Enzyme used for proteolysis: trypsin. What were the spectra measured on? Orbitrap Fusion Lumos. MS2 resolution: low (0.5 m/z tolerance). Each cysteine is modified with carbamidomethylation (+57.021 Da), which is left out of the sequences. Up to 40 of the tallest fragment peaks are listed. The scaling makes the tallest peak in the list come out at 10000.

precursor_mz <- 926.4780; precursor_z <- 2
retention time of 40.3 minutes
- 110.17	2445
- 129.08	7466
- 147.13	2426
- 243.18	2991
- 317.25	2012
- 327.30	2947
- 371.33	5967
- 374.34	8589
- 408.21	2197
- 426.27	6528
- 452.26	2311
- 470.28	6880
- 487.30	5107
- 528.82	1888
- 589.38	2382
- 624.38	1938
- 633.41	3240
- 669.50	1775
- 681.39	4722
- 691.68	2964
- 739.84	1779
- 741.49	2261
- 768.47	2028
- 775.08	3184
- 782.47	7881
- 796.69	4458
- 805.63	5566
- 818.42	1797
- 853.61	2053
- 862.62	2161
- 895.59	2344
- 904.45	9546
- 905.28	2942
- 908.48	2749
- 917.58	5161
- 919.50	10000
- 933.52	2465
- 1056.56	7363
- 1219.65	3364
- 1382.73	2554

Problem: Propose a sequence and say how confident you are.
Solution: [Delta:H(2)C(2)]-TDKVYYHHTGHIGGIK - probable, 85%; none of these - unlikely, 15%

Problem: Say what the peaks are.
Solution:
147.13	y1
317.25	y3
374.34	y4
487.30	y5
624.38	y6
681.39	y7
782.47	y8
919.50	y9
1056.56	y10
528.82	y10(2+)
1219.65	y11
1382.73	y12
741.49	y13(2+)
805.63	y14(2+)
371.33	b3
470.28	b4
633.41	b5
933.52	b7
739.84	b12(2+)
853.61	b15(2+)
129.08	y1-H2O
452.26	b4-H2O
243.18	b2 or y2-NH3
768.47	a6 or b13(2+)
917.58	prec-H2O(2+)
110.17	imm H